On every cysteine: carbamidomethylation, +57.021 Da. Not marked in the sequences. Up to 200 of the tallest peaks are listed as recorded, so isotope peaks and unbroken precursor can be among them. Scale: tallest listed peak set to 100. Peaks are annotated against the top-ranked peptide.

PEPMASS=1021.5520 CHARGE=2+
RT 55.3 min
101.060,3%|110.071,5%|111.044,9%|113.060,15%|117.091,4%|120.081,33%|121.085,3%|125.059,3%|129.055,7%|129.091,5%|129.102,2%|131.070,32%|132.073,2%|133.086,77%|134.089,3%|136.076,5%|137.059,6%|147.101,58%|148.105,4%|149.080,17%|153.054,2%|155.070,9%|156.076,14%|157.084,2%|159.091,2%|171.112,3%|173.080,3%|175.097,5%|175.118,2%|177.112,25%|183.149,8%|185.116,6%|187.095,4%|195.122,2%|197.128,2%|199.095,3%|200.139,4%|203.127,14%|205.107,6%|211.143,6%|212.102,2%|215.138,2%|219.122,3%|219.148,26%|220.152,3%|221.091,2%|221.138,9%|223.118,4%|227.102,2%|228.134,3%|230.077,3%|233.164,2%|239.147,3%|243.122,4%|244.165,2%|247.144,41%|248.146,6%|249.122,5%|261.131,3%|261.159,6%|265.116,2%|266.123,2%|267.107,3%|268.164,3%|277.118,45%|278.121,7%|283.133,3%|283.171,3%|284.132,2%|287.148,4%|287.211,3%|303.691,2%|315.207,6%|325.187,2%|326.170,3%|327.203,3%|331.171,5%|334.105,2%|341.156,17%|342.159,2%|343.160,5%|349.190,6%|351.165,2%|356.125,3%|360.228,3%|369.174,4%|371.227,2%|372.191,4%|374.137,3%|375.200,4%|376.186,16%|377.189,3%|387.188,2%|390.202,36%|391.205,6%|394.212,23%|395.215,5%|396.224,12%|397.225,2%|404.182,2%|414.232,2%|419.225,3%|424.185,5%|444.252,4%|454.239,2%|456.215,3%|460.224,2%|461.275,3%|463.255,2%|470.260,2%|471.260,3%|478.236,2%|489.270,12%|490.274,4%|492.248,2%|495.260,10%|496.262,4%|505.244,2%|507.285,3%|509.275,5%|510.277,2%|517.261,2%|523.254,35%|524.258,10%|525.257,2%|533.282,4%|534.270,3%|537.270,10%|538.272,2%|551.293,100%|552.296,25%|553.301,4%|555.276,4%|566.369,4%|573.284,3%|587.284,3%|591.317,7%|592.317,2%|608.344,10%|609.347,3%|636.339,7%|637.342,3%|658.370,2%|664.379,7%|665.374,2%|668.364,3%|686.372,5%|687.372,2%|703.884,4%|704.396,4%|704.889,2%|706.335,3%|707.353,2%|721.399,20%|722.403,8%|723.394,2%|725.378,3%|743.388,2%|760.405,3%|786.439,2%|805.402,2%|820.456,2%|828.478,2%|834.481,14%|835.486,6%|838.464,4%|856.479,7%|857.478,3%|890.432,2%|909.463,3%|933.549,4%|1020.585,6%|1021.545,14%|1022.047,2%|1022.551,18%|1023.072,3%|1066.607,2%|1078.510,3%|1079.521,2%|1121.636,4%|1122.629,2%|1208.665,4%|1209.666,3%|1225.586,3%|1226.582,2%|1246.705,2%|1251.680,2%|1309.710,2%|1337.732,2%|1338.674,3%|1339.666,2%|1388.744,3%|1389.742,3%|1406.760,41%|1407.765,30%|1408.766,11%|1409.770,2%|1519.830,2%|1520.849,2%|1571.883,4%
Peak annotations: 156.076 [y1], 284.132 [y2], 341.156 [y3], 454.239 [y4], 551.293 [y5], 664.379 [y6], 721.399 [y7], 834.481 [y8], 933.549 [y9], 1121.636 [y11], 1208.665 [y12], 1309.710 [y13], 1406.760 [y14], 703.884 [y14++], 247.144 [b2], 394.212 [b3], 523.254 [b4], 636.339 [b5], 266.123 [y2-H2O], 267.107 [y2-NH3], 534.270 [y5-NH3], 1388.744 [y14-H2O], 505.244 [b4-H2O], 219.148 [a2], 495.260 [a4], 608.344 [a5], 1021.545 [precursor++], 268.164 [internal GLP], 372.191 [internal FEL-H2O], 376.186 [internal VFE], 387.188 [internal PTST], 390.202 [internal FEL], 396.224 [internal PIGQ], 489.270 [internal VFEL], 573.284 [internal PTSTSV], 110.071 [imm. H], 120.081 [imm. F], 121.085 [imm. F iso1], 220.152 [a2 iso1], 248.146 [b2 iso1], 342.159 [y3 iso1], 377.189 [internal VFE iso1], 391.205 [internal FEL iso1], 395.215 [b3 iso1], 397.225 [internal PIGQ iso1], 490.274 [internal VFEL iso1], 496.262 [a4 iso1], 524.258 [b4 iso1], 525.257 [b4 iso2], 552.296 [y5 iso1], 553.301 [y5 iso2], 609.347 [a5 iso1], 637.342 [b5 iso1], 722.403 [y7 iso1], 835.486 [y8 iso1], 1022.047 [precursor++ iso1], 1209.666 [y12 iso1], 1389.742 [y14-H2O iso1], 1407.765 [y14 iso1], 1408.766 [y14 iso2], 1409.770 [y14 iso3]
Peptide: FVFELPTSTSVLGLPIGQH
Chance of being right: 99%
Mods: none
Monoisotopic mass: 2041.0884 Da
Precursor error: +0.5 ppm
Intensity explained: 48%
Bond coverage: 16 of 18
Measured neutral mass: 2041.089 Da
Order taken from the database: F1-V2, T9-S10

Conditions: Material from Arabidopsis thaliana was analysed. Conditions of this sample: material: anthers; time: flower stage 12-15; genotype: wild type; extract: anti-FLAG immunoprecipitation. Protease: trypsin. For these measurements the instrument was LTQ and fragmentation was done by HCD.